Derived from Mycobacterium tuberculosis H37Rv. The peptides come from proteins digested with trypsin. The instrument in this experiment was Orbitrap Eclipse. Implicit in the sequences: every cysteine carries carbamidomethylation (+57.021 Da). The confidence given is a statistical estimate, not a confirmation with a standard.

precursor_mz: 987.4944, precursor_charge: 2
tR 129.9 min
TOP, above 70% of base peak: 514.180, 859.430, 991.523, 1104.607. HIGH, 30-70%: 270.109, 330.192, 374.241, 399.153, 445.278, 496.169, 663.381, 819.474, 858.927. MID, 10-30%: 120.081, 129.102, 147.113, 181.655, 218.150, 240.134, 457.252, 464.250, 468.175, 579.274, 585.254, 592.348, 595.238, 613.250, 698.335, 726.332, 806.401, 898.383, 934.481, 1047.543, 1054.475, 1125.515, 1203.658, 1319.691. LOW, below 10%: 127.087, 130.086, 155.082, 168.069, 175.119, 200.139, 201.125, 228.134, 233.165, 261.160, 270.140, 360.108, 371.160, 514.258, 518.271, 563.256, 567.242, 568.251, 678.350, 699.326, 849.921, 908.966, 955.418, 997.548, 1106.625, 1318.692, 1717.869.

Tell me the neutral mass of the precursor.
Evaluating 2 × (m/z − 1.00728) gives 1972.974 Da.

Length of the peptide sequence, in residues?
Residues: 21.

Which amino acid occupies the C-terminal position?
That is lysine (K).

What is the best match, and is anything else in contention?
GTVPGDEDVLGDGVAFAGVAK (confidence 0.99)

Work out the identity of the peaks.
147.113 (y1+), 218.150 (y2+), 374.241 (y4+), 445.278 (y5+), 592.348 (y6+), 663.381 (y7+), 819.474 (y9+), 991.523 (y11+), 1104.607 (y12+), 1318.692 (y14+), 858.927 (y18++), 129.102 (y1-H2O+), 130.086 (y1-NH3+), 200.139 (y2-H2O+), 201.125 (y2-NH3+), 849.921 (y18-H2O++), 240.134 (b3-H2O+), 127.087 (internal PG-CO), 155.082 (internal PG), 228.134 (internal GVA), 270.109 (internal PGD), 399.153 (internal PGDE), 514.180 (internal PGDED), 613.250 (internal PGDEDV), 120.081 (Imm-F), 859.430 (y18++ iso1), 1319.691 (y14+ iso1)

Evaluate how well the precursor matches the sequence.
By calculation the m/z is 987.4944, which means an error of 0.0 ppm.